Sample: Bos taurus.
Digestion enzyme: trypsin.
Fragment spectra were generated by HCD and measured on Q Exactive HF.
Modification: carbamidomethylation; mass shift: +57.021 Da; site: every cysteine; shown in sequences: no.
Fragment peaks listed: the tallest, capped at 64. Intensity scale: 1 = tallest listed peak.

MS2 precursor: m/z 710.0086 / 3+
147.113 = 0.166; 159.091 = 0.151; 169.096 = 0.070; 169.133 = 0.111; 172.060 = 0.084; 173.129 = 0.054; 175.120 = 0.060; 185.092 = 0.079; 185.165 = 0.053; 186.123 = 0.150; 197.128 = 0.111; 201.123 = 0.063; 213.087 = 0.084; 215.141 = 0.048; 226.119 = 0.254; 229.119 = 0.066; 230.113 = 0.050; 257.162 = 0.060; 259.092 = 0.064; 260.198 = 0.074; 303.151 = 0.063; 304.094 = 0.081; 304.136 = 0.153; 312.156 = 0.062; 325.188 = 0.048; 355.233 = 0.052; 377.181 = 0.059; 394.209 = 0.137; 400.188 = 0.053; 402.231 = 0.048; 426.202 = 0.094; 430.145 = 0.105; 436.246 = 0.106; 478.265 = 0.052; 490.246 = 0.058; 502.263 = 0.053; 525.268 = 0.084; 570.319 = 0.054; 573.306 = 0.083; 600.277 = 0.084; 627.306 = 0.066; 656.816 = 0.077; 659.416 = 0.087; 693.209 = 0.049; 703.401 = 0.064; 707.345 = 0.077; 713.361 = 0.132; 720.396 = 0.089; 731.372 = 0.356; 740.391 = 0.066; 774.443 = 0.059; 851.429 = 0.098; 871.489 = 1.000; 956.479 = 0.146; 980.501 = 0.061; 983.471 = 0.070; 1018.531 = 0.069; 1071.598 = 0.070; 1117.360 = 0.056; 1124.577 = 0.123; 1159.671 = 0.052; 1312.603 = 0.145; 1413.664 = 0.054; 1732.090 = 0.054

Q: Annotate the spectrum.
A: imm W (159.09) | y1 (175.12) | a2 (201.12) | b2 (229.12) | b4 (400.19) | y3 (490.25) | y4 (627.31) | y10(2+) (656.82) | y11(2+) (707.35) | y5 (740.39) | y7 (983.47) | y10 (1312.60) | y11 (1413.66)

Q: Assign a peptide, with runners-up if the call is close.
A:
1. LDNGLAMTPTMGWLHWER [99%]

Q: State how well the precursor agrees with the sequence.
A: The m/z calculates to 710.0083, so the error is +0.5 ppm.

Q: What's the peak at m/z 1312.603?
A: That peak, m/z 1312.603, is y10: the last 10 residues (PTMGWLHWER), charge 1+.

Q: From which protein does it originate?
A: Alpha-galactosidase (GLA, E1B725), residues 37 to 54.